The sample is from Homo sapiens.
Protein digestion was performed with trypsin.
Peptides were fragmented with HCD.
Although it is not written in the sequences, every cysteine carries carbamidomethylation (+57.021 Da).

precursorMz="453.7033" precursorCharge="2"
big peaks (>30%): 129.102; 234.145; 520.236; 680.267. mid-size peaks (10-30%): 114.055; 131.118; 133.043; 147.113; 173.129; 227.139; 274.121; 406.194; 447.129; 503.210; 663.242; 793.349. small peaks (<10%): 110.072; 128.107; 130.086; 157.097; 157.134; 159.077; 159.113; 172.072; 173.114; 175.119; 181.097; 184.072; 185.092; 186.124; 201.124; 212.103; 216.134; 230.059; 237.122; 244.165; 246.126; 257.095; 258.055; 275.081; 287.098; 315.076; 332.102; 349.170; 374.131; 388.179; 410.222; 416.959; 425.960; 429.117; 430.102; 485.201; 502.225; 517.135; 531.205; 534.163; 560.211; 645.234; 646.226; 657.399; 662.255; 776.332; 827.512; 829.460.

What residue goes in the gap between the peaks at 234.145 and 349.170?
That is a gap of 115.025, so it matches aspartate (D) (residue mass 115.027).

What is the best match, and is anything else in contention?
  (ac)-ALCNGDSK, probability 99%

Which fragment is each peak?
{"114.055": "b1", "129.102": "y1-H2O", "130.086": "y1-NH3", "133.043": "imm(C(cam))", "147.113": "y1", "172.072": "internal NG", "216.134": "y2-H2O", "227.139": "b2", "234.145": "y2", "246.126": "internal LC-CO", "274.121": "internal LC", "275.081": "internal CN", "287.098": "internal NGD", "332.102": "internal CNG", "349.170": "y3", "374.131": "internal NGDS", "388.179": "y4-H2O", "406.194": "y4", "447.129": "internal CNGD", "502.225": "y5-H2O", "503.210": "y5-NH3", "520.236": "y5", "662.255": "y6-H2O", "663.242": "y6-NH3", "680.267": "y6", "776.332": "y7-NH3", "793.349": "y7"}

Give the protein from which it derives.
GMP synthase [glutamine-hydrolyzing] (GMPS, P49915), residues 2 to 9.

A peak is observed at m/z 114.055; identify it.
The ion b1 accounts for m/z 114.055: the first residue (A), charge 1+.

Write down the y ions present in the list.
y1, y2, y3, y4, y5, y6 and y7.

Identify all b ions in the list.
b1 and b2.